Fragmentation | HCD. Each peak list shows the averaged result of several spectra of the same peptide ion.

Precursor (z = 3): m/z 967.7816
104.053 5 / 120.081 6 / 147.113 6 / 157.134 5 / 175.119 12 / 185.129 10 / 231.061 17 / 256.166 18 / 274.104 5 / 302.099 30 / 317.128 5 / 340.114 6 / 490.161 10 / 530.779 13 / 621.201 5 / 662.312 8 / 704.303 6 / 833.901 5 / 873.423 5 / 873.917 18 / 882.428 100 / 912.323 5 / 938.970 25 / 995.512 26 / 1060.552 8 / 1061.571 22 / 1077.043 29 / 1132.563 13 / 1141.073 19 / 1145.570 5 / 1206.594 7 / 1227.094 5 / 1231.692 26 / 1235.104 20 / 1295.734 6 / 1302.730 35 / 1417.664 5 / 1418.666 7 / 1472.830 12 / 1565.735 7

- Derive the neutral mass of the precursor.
  2900.323 Da [(m/z − 1.00728) × 3].

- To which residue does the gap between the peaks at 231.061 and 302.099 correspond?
  The gap equals 71.038 and corresponds to alanine (A), which has a residue mass of 71.037.

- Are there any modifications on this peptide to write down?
  Yes, list carbamidomethylation on C21.

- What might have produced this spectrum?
  DDAMGMQYLIPGWTFDNKRPC[+57.0215]MVR
Assignment confidence: 0.99

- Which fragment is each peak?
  {"M immonium": 104.053, "F immonium": 120.081, "y1": 175.119, "b2": 231.061, "a3": 274.104, "b3": 302.099, "int(GMQ)": 317.128, "b5": 490.161, "y8(2+)": 530.779, "b6": 621.201, "y5": 662.312, "int(PGWTFD)": 704.303, "y13(2+)": 833.901, "y14-H2O(2+)": 873.423, "y14-NH3(2+)": 873.917, "y14(2+)": 882.428, "b8": 912.323, "y15(2+)": 938.970, "y16(2+)": 995.512, "y8": 1060.552, "y17(2+)": 1077.043, "y18-NH3(2+)": 1132.563, "y18(2+)": 1141.073, "y19(2+)": 1206.594, "y20(2+)": 1235.104}

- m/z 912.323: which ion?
  That peak, m/z 912.323, is b8: the first 8 residues (DDAMGMQY), charge 1+.